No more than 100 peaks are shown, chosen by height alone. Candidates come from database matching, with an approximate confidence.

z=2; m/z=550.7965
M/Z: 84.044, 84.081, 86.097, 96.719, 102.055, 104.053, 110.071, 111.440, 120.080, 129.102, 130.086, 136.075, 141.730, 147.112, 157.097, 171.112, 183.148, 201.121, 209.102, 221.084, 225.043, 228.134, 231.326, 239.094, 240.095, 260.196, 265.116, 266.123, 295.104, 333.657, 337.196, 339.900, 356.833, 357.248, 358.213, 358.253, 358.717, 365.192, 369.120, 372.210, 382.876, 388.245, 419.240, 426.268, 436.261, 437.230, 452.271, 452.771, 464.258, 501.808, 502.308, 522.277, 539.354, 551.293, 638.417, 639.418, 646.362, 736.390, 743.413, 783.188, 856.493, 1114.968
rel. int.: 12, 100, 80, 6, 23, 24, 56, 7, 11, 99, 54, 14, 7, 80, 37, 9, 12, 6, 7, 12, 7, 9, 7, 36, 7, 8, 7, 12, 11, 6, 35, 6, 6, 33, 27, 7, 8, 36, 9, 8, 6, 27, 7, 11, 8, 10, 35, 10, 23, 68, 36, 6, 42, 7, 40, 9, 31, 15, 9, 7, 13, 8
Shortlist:
1. VGAHVLS(+79.97)PLK, 99%
Modified residues: phosphorylation on S7 | Elemental formula: C47H82N13O15P | Mass error: -0.6 ppm | Intensity explained: 77% | Cleavages seen: 7 of 9 | Order not fixed by the main ion series: V1-G2, L6-S7
Fragment ions: immonium K-17 84.081, a2 129.102, y1 147.112, immonium L/I 86.097, prec-98^2 501.808, immonium H 110.071, y1-17 130.086, y5-98 539.354, y6-98 638.417, b2 157.097, prec-98^2 iso1 502.308, b4 365.192, y9-98^2 452.271, a4 337.196, y3 357.248, b7-98 646.362, y7-98^2 388.245, b5 464.258, y6 736.390, b9-98 856.493, int. GAH 266.123, y4-98 426.268, y7^2 437.230, y9-98^2 iso1 452.771, b3 228.134, y6-98 iso1 639.418, b8-98 743.413, y2 260.196, a5 436.261, b8-98^2 372.210, int. AH 209.102, y3 iso1 358.253

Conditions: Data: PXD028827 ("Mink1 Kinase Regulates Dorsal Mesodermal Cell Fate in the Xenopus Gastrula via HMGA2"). Sample origin: Xenopus tropicalis. The sample: material: whole embryo lysate, soluble fraction; genotype: mink1 crispant; treatment: Cas9 with mink1 sgRNA injection; time: stage 11.5. Data acquired on LTQ Orbitrap Elite.